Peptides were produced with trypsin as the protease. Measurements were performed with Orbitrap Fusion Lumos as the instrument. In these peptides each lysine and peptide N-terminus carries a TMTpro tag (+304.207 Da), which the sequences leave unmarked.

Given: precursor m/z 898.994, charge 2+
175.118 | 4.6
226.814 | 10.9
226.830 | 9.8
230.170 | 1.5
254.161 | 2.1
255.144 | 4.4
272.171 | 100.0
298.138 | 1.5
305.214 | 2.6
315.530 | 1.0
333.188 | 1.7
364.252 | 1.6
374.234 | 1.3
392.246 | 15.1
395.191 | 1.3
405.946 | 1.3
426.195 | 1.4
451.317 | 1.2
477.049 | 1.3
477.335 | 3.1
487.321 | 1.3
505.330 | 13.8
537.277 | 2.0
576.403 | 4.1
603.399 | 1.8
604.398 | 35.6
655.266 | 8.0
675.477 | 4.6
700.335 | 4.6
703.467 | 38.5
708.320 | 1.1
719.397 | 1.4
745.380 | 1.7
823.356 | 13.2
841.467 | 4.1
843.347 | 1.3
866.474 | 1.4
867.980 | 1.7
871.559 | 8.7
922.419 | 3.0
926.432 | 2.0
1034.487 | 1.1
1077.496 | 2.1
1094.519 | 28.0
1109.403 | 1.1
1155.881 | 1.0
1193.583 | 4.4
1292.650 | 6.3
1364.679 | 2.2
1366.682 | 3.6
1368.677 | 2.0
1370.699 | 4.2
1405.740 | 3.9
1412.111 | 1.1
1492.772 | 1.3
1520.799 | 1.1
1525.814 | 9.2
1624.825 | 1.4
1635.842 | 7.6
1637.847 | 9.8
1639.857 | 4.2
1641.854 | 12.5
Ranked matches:
* SIVVPAPEAQNDPR, 0.99
Elemental formula: C72[13C]7H130N20[15N]2O25; Theoretical neutral mass: 1795.9753 Da; Bond coverage: 8 of 13; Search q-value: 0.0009; Neutral mass: 1795.973 Da
Ion assignments: 175.118 [y1], 272.171 [y2], 700.335 [y6], 926.432 [y8], 1094.519 [y10], 1193.583 [y11], 1292.650 [y12], 1405.740 [y13], 392.246 [b1], 505.330 [b2], 604.398 [b3], 703.467 [b4], 871.559 [b6], 1525.814 [b12], 254.161 [y2-H2O], 255.144 [y2-NH3], 1077.496 [y10-NH3], 487.321 [b2-H2O], 364.252 [a1], 477.335 [a2], 576.403 [a3], 298.138 [int(APE)], 395.191 [int(PAPE)], 426.195 [int(PEAQ)], 655.266 [int(PEAQND)], 305.214 [tag ion]